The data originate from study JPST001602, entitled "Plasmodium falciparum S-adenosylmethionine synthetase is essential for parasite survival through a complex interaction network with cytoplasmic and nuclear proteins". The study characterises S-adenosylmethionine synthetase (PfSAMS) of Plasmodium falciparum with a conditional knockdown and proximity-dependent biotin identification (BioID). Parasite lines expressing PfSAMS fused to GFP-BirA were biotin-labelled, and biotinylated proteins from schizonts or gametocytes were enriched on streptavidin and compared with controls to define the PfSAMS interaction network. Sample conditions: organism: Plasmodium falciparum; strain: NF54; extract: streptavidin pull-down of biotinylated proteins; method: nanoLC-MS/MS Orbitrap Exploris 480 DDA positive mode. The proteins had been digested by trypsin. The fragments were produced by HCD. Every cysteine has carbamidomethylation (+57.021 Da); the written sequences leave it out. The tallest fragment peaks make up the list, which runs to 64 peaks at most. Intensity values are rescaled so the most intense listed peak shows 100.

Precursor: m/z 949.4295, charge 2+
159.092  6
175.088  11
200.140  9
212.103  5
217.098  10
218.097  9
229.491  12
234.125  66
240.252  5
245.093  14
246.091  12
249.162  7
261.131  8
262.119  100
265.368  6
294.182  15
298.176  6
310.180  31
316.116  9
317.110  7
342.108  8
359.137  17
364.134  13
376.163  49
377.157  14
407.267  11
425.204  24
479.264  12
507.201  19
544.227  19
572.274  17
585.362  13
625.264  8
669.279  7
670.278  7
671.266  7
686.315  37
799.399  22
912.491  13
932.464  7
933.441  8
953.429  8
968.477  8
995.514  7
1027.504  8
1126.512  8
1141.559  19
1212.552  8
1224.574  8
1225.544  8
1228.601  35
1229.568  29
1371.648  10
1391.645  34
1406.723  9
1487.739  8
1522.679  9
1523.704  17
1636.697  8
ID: NFNMYSNDLLNFDYK
Chance of being right: 99%
Modifications: none
Intensity explained: 61%
Cleavages seen: 12 of 14
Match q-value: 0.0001
Order not shown by the fragments: N1-F2, Y14-K15
Annotated peaks: int. NM-CO 218.097 | a2 234.125 | b2-NH3 245.093 | int. NM 246.091 | b2 262.119 | y2 310.180 | int. SND 317.110 | b3-NH3 359.137 | b3 376.163 | y3 425.204 | b4 507.201 | y4 572.274 | y5-NH3 669.279 | b5 670.278 | y5 686.315 | y6 799.399 | y7 912.491 | y8 1027.504 | y9 1141.559 | b10 1212.552 | y10 1228.601 | y11 1391.645 | y12 1522.679